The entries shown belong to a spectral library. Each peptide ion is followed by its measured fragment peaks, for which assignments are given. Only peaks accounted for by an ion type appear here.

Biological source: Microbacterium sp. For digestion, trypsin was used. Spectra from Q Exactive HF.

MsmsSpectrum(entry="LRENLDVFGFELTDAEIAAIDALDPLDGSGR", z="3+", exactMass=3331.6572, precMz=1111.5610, ions=[(376.19, 41, "y4"), (491.22, 5, "y5"), (701.36, 100, "y7"), (741.40, 7, "b6"), (816.39, 40, "y8"), (840.46, 7, "b7"), (929.47, 17, "y9"), (987.53, 9, "b8"), (1000.49, 29, "y10"), (1115.53, 33, "y11"), (1191.62, 6, "b10"), (1228.62, 15, "y12"), (1299.66, 30, "y13"), (1320.65, 6, "b11"), (1370.69, 10, "y14")])
Confidence in the match: high

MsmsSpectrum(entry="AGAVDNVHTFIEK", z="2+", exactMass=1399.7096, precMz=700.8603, ions=[(110.07, 54, "imm H"), (120.08, 100, "imm F"), (129.07, 39, "b2"), (129.10, 35, "y1-H2O"), (130.09, 16, "y1-NH3"), (147.11, 48, "y1"), (200.10, 68, "b3"), (271.18, 26, "a4"), (276.15, 12, "y2"), (299.17, 8, "b4"), (774.42, 32, "y6"), (1102.57, 54, "y9")])
Confidence in the match: high

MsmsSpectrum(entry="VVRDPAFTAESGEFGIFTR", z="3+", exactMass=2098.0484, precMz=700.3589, ions=[(145.10, 21, "internal-TA-CO"), (158.09, 13, "y1-NH3"), (171.11, 14, "internal-GI"), (173.09, 44, "internal-TA"), (175.12, 75, "y1"), (187.07, 17, "internal-GE"), (201.09, 22, "internal-AE"), (274.10, 13, "internal-ESG"), (423.23, 62, "y3"), (470.27, 13, "b4"), (593.34, 92, "y5"), (638.36, 44, "b6"), (740.41, 100, "y6"), (785.43, 57, "b7"), (869.46, 41, "y7"), (886.47, 24, "b8"), (926.47, 78, "y8"), (957.51, 18, "b9"), (1013.51, 81, "y9"), (1086.55, 26, "b10"), (1142.54, 23, "y10"), (1213.58, 17, "y11")])
Confidence in the match: high

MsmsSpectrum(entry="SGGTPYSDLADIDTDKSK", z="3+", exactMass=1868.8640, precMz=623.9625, ions=[(129.10, 97, "y1-H2O"), (130.09, 10, "y1-NH3"), (136.08, 45, "imm Y"), (145.06, 100, "b2"), (147.11, 18, "y1"), (202.08, 93, "b3"), (234.15, 13, "y2"), (275.13, 19, "a4"), (285.12, 45, "b4-H2O"), (303.13, 36, "b4"), (348.16, 11, "internal-PYS"), (362.24, 18, "y3"), (463.18, 33, "internal-PYSD"), (578.32, 38, "y5"), (693.34, 58, "y6"), (806.42, 34, "y7"), (921.45, 33, "y8"), (992.49, 51, "y9"), (1105.58, 18, "y10"), (1220.61, 12, "y11"), (1307.63, 51, "y12"), (1470.69, 13, "y13")])
Confidence in the match: high